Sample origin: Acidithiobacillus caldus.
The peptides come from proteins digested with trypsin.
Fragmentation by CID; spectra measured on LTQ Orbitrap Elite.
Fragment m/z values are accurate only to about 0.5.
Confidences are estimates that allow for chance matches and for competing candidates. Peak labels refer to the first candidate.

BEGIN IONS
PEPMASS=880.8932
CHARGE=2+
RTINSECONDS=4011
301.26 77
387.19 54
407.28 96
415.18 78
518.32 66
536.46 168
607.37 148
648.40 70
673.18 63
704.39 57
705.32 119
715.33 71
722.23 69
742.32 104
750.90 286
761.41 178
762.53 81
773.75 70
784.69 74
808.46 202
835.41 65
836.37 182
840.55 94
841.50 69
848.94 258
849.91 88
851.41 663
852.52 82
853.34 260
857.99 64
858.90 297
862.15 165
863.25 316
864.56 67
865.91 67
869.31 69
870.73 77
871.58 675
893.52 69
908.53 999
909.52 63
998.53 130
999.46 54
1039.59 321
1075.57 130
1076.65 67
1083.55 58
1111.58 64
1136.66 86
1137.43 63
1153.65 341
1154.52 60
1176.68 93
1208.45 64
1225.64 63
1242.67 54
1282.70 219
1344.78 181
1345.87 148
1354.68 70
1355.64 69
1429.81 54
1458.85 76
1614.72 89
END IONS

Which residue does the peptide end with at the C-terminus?
Lysine (K).

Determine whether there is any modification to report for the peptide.
Yes. Modification(s): oxidation on M4.

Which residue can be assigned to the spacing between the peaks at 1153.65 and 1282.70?
The peaks are 129.05 apart, matching glutamate (E) with residue mass 129.04.

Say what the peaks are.
* 407.28 = y3
* 518.32 = y4-H2O
* 536.46 = y4
* 607.37 = y5
* 704.39 = b6-H2O
* 705.32 = b6-NH3
* 715.33 = y12^2+
* 722.23 = b6
* 750.90 = y13^2+
* 835.41 = b7-H2O
* 836.37 = b7-NH3
* 851.41 = y7
* 852.52 = y7 13C
* 853.34 = b7
* 871.58 = p-H2O^2+
* 908.53 = y8
* 909.52 = y8 13C
* 1039.59 = y9
* 1153.65 = y10
* 1154.52 = b10
* 1208.45 = b11-NH3
* 1225.64 = b11
* 1282.70 = y11
* 1354.68 = b12
* 1355.64 = b12 13C
* 1429.81 = y12
* 1614.72 = b14

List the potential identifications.
MEAM[+15.9949]ENMGPFAEFLK
Est. probability: 99%

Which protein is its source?
Uncharacterized protein (BAE27_09435, A0A1E7YLQ5), residues 142 to 156; it is shared, with other genes numbering 1.

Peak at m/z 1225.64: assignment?
The ion observed at m/z 1225.64 is b11. It represents the first 11 residues (MEAMENMGPFA), charge 1+.

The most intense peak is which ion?
m/z 908.53 is assigned as y8, that is, the last 8 residues (GPFAEFLK), charge 1+.

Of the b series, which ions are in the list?
b6, b7, b10, b11, b12 and b14.